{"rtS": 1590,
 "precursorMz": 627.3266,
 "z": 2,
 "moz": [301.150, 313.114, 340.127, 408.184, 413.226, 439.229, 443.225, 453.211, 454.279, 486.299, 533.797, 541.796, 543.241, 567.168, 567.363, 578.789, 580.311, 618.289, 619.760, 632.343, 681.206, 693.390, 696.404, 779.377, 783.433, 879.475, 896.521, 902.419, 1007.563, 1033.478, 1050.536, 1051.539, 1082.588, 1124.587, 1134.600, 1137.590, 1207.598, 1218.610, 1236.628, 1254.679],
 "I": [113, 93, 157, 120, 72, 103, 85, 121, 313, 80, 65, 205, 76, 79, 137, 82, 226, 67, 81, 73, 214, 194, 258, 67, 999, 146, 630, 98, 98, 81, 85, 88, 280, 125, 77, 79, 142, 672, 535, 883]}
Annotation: 783.433: y7, 896.521: y8, 454.279: y4, 1082.588: y10, 696.404: y6, 541.796: y10²⁺, 340.127: b4-H2O, 567.363: y5, 453.211: b5-H2O, 1007.563: y9-H2O
Candidate sequences:
1. GNGELSEIHIGK (99%)
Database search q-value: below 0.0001
Order taken from the database: G1-N2, G3-E4, H9-K12

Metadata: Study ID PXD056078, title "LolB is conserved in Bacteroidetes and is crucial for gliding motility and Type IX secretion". Sample from Flavobacterium johnsoniae. Outer membrane fractions of Flavobacterium johnsoniae wild type and lolA1 or lolB1 deletion strains grown in rich CYE medium were compared by label-free proteomics. The aim was to see which outer membrane proteins and lipoproteins, especially gliding and Type IX secretion components, depend on LolA1 and LolB1. The protein sample was treated with trypsin for digestion. Acquisition was done on timsTOF Pro.